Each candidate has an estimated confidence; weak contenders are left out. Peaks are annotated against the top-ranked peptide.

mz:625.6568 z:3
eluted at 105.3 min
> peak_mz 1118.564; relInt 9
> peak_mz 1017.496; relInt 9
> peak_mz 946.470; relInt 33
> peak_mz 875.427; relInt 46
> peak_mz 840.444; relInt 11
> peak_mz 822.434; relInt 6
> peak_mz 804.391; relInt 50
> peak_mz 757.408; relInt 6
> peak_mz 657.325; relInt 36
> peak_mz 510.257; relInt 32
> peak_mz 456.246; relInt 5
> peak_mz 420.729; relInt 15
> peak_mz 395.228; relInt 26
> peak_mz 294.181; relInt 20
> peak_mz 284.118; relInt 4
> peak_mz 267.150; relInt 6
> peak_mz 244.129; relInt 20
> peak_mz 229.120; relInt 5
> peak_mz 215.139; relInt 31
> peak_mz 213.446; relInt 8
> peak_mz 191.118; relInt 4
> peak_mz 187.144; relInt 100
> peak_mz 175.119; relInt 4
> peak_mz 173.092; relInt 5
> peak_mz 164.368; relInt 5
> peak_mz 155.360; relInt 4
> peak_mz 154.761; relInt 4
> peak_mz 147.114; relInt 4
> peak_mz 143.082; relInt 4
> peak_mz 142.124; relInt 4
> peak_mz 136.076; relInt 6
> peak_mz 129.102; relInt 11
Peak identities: 129.102 y(1)-H2O; 143.082 int AA; 147.114 y(1); 173.092 int AT; 187.144 a(2); 215.139 b(2); 229.120 int VE; 244.129 int SGV; 294.181 y(2); 395.228 y(3); 510.257 y(4); 657.325 y(5); 757.408 b(8); 804.391 y(6); 840.444 b(9)-H2O; 875.427 y(7); 946.470 y(8); 1017.496 y(9); 1118.564 y(10)
Plausible peptides:
1. TLSGVVEATAAAFFN(+0.98)TFK - confident
PTMs: deamidation on N15 | Calculated monoisotopic mass: 1873.9462 Da | Error: +1.3 ppm | Share of listed intensity explained: 86% | Bonds covered: 11 of 17 | From protein: Mucin-5AC (MUC5AC, P98088) | Protein's organism: Homo sapiens | Observed mass: 1873.949 Da

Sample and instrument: The sample is from Homo sapiens. Recorded for this sample: material: lung tissue; clinical group: lung adenocarcinoma tumor; method: nanoLC-MS/MS, Q Exactive Plus, data-dependent, label-free. Proteolytic enzyme: trypsin. The fragmentation method was HCD.